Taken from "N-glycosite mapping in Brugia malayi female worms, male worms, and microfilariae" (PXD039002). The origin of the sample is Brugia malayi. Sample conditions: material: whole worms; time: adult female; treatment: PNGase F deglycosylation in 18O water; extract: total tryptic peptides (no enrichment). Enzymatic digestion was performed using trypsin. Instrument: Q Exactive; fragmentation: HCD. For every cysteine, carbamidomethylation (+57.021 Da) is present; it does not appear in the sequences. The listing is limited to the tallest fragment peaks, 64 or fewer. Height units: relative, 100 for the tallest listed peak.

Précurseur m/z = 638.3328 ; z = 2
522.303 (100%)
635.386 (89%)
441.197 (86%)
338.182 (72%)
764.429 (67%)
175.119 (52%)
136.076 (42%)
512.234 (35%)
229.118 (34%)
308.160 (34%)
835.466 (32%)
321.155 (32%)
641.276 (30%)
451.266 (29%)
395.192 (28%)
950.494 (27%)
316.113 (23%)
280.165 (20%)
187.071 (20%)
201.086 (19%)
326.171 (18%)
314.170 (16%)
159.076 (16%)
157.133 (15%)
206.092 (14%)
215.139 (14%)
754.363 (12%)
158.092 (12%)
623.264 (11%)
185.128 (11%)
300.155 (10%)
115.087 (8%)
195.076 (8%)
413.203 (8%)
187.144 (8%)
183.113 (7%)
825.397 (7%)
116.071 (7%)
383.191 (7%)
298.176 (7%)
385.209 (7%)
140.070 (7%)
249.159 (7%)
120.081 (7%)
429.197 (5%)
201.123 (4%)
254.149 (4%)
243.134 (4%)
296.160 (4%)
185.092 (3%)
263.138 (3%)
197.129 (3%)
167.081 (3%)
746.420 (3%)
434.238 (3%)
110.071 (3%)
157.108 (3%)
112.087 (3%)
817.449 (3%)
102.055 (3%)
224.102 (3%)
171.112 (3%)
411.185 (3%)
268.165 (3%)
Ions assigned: y1 175.12; y2 338.18; y3 451.27; y4 522.30; y5 635.39; y6 764.43; y7 835.47; y8 950.49; b3 326.17; b4 441.20; b5 512.23; b6 641.28; b7 754.36; b8 825.40; y1-H2O 157.11; y1-NH3 158.09; y2-NH3 321.16; y3-NH3 434.24; y6-H2O 746.42; y7-H2O 817.45; b2-H2O 195.08; b3-H2O 308.16; b6-H2O 623.26; a2 185.09; a3 298.18; a4 413.20; int. IA-CO 157.13; int. DA-CO 159.08; int. IA 185.13; int. DA 187.07; int. TL-CO 187.14; int. TL-H2O 197.13; int. AE 201.09; int. LD-CO 201.12; int. TL 215.14; int. LD 229.12; int. EI 243.13; int. AEI-H2O 296.16; int. LDA 300.16; int. AEI 314.17; int. DAE 316.11; int. AEIA 385.21; int. LDAE 429.20; immonium E 102.06; immonium R-NH3 112.09; immonium Y 136.08
Peptide call: (pyro)-QTLDAEIAIYR
Estimated confidence: 0.99
Alternatives: none
Theoretical neutral mass: 1274.6507 Da
Mass error: +0.3 ppm
Matched intensity: 89%
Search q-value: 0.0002
Precursor neutral mass: 1274.651 Da